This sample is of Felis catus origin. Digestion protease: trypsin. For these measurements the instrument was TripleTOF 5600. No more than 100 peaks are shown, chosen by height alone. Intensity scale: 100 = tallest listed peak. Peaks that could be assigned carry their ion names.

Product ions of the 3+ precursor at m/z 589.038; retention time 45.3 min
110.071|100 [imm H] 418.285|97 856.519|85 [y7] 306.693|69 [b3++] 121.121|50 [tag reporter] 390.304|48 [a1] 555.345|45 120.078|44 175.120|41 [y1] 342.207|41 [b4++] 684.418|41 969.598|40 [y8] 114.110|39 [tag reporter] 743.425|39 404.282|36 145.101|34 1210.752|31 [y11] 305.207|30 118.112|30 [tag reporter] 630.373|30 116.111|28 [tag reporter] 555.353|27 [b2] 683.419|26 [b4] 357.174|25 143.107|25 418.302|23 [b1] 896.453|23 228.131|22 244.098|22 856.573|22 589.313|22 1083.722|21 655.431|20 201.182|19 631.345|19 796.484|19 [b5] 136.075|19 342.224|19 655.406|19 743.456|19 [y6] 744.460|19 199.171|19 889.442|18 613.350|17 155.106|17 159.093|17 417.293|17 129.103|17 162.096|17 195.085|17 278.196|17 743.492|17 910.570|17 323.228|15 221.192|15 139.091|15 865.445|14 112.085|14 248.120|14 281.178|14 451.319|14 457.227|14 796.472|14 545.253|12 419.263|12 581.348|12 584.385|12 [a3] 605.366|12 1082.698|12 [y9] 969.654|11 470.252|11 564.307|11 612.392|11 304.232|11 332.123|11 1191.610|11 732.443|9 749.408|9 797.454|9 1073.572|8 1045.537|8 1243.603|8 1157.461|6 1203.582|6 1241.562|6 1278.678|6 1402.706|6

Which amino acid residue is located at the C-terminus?
R, arginine.

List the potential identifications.
  [iTRAQ8plex]-IHGALLILNELVR	98%

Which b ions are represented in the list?
b1, b2, b3, b4 and b5.